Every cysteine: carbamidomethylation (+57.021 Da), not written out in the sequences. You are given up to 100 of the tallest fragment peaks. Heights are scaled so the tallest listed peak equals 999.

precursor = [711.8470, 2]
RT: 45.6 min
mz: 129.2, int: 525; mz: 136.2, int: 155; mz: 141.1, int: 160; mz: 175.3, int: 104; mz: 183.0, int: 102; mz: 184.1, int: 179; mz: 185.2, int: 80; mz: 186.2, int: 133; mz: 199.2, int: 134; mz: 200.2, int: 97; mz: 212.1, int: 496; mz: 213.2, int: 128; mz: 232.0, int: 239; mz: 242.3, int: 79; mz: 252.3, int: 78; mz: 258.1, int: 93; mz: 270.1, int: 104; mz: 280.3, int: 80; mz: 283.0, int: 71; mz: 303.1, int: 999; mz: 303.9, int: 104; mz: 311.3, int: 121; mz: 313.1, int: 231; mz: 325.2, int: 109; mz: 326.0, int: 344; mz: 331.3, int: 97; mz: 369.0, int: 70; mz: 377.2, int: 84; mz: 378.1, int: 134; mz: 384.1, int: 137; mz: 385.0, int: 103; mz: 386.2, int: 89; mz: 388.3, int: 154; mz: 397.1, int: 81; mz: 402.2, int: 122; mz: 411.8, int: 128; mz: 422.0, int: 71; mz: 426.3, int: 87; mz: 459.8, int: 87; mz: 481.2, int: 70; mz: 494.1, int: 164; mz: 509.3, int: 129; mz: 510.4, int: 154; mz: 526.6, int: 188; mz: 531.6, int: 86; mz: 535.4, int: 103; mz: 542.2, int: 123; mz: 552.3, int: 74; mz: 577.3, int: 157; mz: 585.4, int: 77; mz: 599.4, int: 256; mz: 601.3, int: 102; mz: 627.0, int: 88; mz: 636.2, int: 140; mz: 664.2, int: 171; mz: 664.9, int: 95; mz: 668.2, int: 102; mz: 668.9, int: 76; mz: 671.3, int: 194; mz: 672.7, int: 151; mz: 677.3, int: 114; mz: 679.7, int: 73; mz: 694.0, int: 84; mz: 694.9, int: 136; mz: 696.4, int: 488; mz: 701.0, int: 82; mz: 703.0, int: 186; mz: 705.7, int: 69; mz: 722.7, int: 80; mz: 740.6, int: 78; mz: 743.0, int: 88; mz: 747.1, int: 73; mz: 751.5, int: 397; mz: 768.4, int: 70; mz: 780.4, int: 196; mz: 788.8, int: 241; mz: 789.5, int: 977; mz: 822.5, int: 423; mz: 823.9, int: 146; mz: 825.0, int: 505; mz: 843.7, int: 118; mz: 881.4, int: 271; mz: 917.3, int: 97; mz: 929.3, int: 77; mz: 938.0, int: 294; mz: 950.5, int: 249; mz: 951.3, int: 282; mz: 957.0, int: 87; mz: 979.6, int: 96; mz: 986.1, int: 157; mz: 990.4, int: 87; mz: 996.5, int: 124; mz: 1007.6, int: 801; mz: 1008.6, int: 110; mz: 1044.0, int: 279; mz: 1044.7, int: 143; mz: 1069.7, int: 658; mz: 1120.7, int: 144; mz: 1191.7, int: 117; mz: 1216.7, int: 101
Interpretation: ACALGQASSSLMAR
Confidence in the match: secure
Monoisotopic mass: 1421.6755 Da | Matched intensity: 26% | Cleavages seen: 10 of 13 | Observed mass: 1421.679 Da | Residues whose order the peaks leave open: A1-C2, S10-L11, M12-A13
Identified fragments:
  175.3 y1
  377.2 y3
  577.3 y5
  664.2 y6
  751.5 y7
  822.5 y8
  411.8 y8^2
  950.5 y9
  1007.6 y10
  1120.7 y11
  1191.7 y12
  232.0 b2
  303.1 b3
  601.3 b6
  388.3 a4
  703.0 precursor-18^2
  1008.6 y10 M+1

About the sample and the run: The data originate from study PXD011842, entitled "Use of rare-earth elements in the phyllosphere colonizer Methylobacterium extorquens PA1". Derived from Methylorubrum extorquens PA1. The sample: strain: PA1; material: bacterial cells. enzyme=trypsin. The peptide ions were fragmented by HCD; the mass spectrometer was Orbitrap Fusion. Fragment tolerance: 0.5 m/z.